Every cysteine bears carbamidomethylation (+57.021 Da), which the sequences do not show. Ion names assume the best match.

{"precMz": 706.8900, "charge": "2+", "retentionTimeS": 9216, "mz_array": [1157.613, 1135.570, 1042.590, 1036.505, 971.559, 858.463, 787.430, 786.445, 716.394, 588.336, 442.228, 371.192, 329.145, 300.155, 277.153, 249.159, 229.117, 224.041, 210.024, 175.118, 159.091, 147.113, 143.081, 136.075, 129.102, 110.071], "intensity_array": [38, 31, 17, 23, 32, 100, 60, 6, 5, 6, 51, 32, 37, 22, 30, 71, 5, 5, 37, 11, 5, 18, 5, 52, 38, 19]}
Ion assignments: 858.46 = y8 | 787.43 = y7 | 442.23 = b5 | 1157.61 = y11 | 129.10 = y1-H2O | 329.15 = int. AQE | 971.56 = y9 | 371.19 = b4 | 1135.57 = b12-H2O | 300.16 = int. AID | 147.11 = y1 | 1042.59 = y10 | 588.34 = y5 | 143.08 = b2 | 716.39 = y6 | 229.12 = int. ID
Ranking:
1) AAIDALAAQAQELK (99%)
Mods: none; Elemental formula: C61H105N17O21; Backbone bonds with an ion: 9 of 13; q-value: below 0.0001; Protein: Excisionase domain protein (PP_4151, Q88FE6); Taxon: Pseudomonas putida; Measured neutral mass: 1411.765 Da; Residues whose order the peaks leave open: A10-L13

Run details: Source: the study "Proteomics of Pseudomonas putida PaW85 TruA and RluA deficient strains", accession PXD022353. Source organism: Pseudomonas putida KT2440. Sample conditions: strain: PaW85 (KT2440 isogenic); material: whole cells; genotype: truA deletion; medium: M9 glucose + casamino acids; time: mid-log phase. Digestion protease: trypsin. Spectrometer: LTQ Orbitrap XL.